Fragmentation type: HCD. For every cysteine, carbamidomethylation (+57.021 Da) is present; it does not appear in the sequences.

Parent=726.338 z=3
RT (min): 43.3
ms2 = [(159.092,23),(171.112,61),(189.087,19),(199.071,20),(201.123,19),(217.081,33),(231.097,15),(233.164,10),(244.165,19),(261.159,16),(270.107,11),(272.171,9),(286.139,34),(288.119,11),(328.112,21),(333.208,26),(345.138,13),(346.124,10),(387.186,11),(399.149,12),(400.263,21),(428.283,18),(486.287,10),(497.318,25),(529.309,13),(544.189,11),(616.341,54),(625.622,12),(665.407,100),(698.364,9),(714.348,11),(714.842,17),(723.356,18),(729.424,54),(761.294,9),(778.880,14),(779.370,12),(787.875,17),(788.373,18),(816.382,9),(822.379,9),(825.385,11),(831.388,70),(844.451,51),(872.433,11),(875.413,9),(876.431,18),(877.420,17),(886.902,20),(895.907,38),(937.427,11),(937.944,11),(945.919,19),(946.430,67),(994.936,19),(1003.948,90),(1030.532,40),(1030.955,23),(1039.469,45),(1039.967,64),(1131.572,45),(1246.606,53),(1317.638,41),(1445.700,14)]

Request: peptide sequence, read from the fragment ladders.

The neutral mass calculated from the precursor m/z 726.338 and charge 3+ is 2175.992 Da.

Reading the y ions from the C-terminus, with water plus a proton (19.018) as the start:
y2 244.165: +225.147 = a gap (could be K + P, in either order)
y3 400.263: +156.098 = R
y4 529.309: +129.046 = E
y5 616.341: +87.032 = S
y6 729.424: +113.083 = L/I
y7 844.451: +115.027 = D
y8 1030.532: +186.081 = W
y9 1131.572: +101.040 = T
y10 1246.606: +115.034 = D
y11 1317.638: +71.032 = A
y12 1445.700: +128.062 = Q
From the final y ion to the full peptide (MH+): 731.30 = a stretch of undetermined residues

b series | from N-terminus | start H+ (1.007):
b2 171.112: +170.105 = a gap (could be A + V, or G + L/I, in either order)
b3 286.139: +115.027 = D
b4 387.186: +101.047 = T

b 387.186 plus y 1445.700 differs from the neutral mass plus two protons by 345.12 = a stretch of undetermined residues

That gives [gap 170.105]DT[gap 345.12]QADTWDLSER[gap 225.147]; these steps do not settle the rest. Read L as L or I.

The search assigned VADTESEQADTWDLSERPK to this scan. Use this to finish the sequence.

The gap of 170.105 is VA, calculated 170.106.
The gap of 345.12 is ESE, calculated 345.117.
The gap of 225.147 is PK, calculated 225.148.
Its calculated mass is 2175.992 Da, and the precursor gives 2175.992.

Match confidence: firm
What each peak is: {"244.165": "y2", "400.263": "y3", "529.309": "y4", "616.341": "y5", "729.424": "y6", "844.451": "y7", "1030.532": "y8", "1131.572": "y9", "1246.606": "y10", "1317.638": "y11", "1445.700": "y12", "723.356": "y12 2+", "787.875": "y13 2+", "831.388": "y14 2+", "895.907": "y15 2+", "946.430": "y16 2+", "1003.948": "y17 2+", "1039.469": "y18 2+", "171.112": "b2", "286.139": "b3", "387.186": "b4", "714.348": "y12-H2O 2+", "714.842": "y12-NH3 2+", "779.370": "y13-NH3 2+", "822.379": "y14-H2O 2+", "886.902": "y15-H2O 2+", "937.427": "y16-H2O 2+", "994.936": "y17-H2O 2+", "1030.955": "y18-NH3 2+", "189.087": "DT-CO internal", "199.071": "DT-H2O internal", "201.123": "LS internal", "217.081": "DT internal", "231.097": "TE internal", "270.107": "ADT-H2O internal", "288.119": "ADT internal", "328.112": "DTE-H2O internal", "345.138": "SEQ internal", "346.124": "DTE internal", "159.092": "imm W", "788.373": "y13 2+ 13C", "1039.967": "y18 2+ 13C"}